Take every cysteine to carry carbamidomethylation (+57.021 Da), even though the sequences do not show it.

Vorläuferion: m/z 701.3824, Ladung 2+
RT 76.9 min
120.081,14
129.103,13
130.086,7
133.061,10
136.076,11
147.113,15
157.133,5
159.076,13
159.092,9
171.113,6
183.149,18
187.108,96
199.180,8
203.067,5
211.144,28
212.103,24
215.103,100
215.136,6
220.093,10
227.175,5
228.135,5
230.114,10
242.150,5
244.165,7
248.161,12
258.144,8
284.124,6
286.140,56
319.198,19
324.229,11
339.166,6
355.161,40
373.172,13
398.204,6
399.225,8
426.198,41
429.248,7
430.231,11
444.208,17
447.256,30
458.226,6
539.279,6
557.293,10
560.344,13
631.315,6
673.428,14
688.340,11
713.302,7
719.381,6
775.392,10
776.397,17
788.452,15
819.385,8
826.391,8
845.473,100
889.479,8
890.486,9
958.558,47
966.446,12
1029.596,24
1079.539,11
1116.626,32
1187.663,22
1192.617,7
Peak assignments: 147.113 y1 +K | 248.161 y2 +T | 319.198 y3 +A | 447.256 y4 +Q | 560.344 y5 +I | 673.428 y6 +L | 788.452 y7 +D | 845.473 y8 +G | 958.558 y9 +L | 1029.596 y10 +A | 1116.626 y11 +S | 1187.663 y12 +A | 215.103 b2 +DV | 286.140 b3 +A | 373.172 b4 +S | 444.208 b5 +A | 557.293 b6 +L | 129.103 y1-18 | 130.086 y1-17 | 429.248 y4-18 | 430.231 y4-17 | 355.161 b4-18 | 426.198 b5-18 | 539.279 b6-18 | 187.108 a2 | 258.144 a3 | 159.076 AS internal | 171.113 VA internal | 199.180 LI-28 internal | 212.103 ASA-18 internal | 227.175 LI internal | 230.114 ASA internal | 242.150 IQ internal | 399.225 LGDL internal
Peptide: DVASALGDLIQATK, near certain, 99%
Modified residues: none
Chemical formula: C60H104N16O22
Calculated mass: 1400.7511 Da
Mass error: -0.6 ppm
Bonds covered: 12 of 13
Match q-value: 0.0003
Protein: Talin-2 (PSYICH_LOCUS14856, A0A9P0D632)
Protein positions: 2104-2117

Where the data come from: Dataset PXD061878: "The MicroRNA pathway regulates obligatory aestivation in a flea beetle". Species of origin: Psylliodes chrysocephalus. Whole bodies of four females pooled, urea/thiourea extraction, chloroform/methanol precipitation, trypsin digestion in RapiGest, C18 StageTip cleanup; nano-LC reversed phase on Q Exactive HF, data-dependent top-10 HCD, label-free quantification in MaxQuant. Sample details: material: whole body, adult females (pool of 4). Digestion protease: trypsin. Fragmentation mode: HCD.